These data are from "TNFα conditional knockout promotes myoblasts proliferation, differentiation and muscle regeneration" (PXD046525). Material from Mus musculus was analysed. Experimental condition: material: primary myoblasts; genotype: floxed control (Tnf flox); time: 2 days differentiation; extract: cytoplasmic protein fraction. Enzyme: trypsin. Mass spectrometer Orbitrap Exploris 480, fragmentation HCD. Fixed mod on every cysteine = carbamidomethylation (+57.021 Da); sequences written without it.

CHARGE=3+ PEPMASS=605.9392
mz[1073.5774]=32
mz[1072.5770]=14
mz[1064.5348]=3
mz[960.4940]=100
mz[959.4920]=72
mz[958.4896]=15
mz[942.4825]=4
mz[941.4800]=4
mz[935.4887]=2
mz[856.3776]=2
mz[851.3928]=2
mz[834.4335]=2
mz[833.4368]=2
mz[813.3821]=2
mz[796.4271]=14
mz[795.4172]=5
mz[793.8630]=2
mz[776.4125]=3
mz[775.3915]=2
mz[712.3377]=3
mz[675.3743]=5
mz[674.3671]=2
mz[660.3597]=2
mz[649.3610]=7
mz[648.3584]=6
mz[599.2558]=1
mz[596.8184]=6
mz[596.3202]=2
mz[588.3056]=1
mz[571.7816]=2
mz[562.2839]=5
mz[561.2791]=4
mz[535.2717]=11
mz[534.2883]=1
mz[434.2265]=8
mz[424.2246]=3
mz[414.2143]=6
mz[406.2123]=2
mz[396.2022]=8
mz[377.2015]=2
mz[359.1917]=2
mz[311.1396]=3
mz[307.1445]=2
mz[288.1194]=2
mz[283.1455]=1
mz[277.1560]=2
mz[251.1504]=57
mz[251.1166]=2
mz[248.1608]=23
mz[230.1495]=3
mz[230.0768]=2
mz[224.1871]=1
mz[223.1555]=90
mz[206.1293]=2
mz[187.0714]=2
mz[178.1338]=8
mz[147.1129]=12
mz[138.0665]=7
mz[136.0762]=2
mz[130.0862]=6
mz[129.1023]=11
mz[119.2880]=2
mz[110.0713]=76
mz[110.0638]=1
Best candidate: NDGNCIHMVDN(+0.98)GIVEK [low, 55%]
Precursor neutral mass: 1814.796 Da
Identified fragments: 110.0713 imm H; 129.1023 y1-H2O; 130.0862 y1-NH3; 147.1129 y1; 230.0768 b2; 571.7816 y10++; 660.3597 y6; 775.3915 y7; 793.8630 y14++; 851.3928 y15++